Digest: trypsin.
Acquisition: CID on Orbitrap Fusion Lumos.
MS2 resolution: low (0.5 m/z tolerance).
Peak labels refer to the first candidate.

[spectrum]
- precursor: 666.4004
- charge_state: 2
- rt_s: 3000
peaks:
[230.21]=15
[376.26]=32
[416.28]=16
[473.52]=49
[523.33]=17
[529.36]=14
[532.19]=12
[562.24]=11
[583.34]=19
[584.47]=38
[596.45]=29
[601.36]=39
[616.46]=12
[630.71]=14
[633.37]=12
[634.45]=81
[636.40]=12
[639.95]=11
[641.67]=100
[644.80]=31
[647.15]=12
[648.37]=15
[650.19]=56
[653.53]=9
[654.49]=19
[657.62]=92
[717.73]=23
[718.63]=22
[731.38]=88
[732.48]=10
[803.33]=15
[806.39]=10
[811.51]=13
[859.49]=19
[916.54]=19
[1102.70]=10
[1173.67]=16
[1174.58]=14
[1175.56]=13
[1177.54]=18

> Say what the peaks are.
376.26 (y1+), 473.52 (y2+), 601.36 (y3+), 803.33 (y5+), 916.54 (y6+), 416.28 (b2+), 529.36 (b3+), 616.46 (b4+), 731.38 (b5+), 859.49 (b6+), 583.34 (y3-H2O+), 657.62 (prec-H2O++), 732.48 (b5+ 13C)

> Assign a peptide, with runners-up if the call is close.
[TMT6plex]-SVLSDQPK[TMT6plex]
Match confidence: secure
Close rivals: nothing close